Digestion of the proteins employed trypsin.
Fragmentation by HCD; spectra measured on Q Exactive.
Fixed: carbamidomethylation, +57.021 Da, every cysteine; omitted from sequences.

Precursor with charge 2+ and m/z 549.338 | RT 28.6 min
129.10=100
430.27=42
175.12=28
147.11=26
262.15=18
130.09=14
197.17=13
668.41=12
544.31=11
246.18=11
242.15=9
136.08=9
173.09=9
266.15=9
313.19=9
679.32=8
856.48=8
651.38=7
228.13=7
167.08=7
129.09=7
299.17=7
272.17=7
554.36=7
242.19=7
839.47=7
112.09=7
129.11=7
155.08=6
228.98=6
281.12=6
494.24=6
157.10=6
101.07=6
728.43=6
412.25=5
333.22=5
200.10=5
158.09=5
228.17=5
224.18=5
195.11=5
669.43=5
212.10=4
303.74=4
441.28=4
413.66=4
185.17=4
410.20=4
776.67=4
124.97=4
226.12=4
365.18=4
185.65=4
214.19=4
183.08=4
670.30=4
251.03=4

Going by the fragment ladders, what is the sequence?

The precursor sits at m/z 549.338 with charge 2+, so the neutral mass is 1096.661 Da.

Start at 19.018 (water plus a proton) and follow the y series from the C-terminus:
y1 147.11: +128.09 = K
y2 246.18: +99.07 = V
y3 333.22: +87.04 = S
y4 430.27: +97.05 = P
y5 544.31: +114.04 = N
y7 728.43: +184.12 = a gap (could be A + L/I, in either order)
y8 856.48: +128.05 = Q
Between the last y ion and the whole peptide (MH+): 241.19 = a gap (could be K + L/I, in either order)

Beginning at a proton (1.007), read the b ions from the N-terminus:
b2 242.19: +241.18 = a gap (could be K + L/I, in either order)
b4 441.28: +199.09 = a gap (could be A + Q, in either order)
b5 554.36: +113.08 = L/I
b6 668.41: +114.05 = N

Given the precursor mass, the b ion at 441.28 and the y ion at 728.43 break bonds that are 71.03 apart: A

From these steps alone: [gap 241.18]QALNPSVK. L stands for leucine or isoleucine, which have the same mass.

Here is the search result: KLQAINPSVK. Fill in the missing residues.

The gap of 241.18 is KL, calculated 241.179.
Peptide mass: 1096.660 Da (calculated).

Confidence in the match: 99%
Peak labels: 129.10: y1-H2O; 430.27: y4; 147.11: y1; 130.09: y1-NH3; 668.41: b6; 544.31: y5; 246.18: y2; 313.19: internal-LQA; 856.48: y8; 651.38: b6-NH3; 299.17: internal-AIN; 554.36: b5; 242.19: b2; 839.47: y8-NH3; 101.07: Q immonium; 728.43: y7; 412.25: y4-H2O; 333.22: y3; 228.17: y2-H2O; 224.18: b2-H2O; 441.28: b4; 214.19: a2